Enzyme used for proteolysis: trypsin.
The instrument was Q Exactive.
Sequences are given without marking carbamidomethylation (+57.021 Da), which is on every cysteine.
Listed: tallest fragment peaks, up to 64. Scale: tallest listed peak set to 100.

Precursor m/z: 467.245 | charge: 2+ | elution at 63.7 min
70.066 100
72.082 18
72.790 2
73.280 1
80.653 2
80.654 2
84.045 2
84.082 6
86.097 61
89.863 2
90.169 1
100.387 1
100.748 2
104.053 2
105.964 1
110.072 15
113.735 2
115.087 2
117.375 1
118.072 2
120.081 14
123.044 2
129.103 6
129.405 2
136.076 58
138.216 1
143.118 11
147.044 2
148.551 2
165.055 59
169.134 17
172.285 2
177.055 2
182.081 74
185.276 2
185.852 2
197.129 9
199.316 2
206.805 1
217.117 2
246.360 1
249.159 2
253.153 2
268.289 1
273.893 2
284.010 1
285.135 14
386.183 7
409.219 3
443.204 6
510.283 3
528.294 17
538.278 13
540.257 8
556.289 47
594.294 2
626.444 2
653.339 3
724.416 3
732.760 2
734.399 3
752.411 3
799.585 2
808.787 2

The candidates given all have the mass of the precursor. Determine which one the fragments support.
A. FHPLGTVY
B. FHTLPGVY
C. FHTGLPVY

C, i.e. FHTGLPVY. Ion matches (b and y): 4 for A, 5 for B and 7 for C.

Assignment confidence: 98%
Peak annotations: 182.081: y1 | 285.135: b2 | 386.183: b3 | 443.204: b4 | 556.289: b5 | 653.339: b6 | 752.411: b7 | 538.278: b5-H2O | 734.399: b7-H2O | 528.294: a5 | 724.416: a7 | 169.134: PV-CO internal | 197.129: PV internal | 409.219: HTGL internal | 70.066: immonium P | 72.082: immonium V | 86.097: immonium L/I | 110.072: immonium H | 120.081: immonium F | 136.076: immonium Y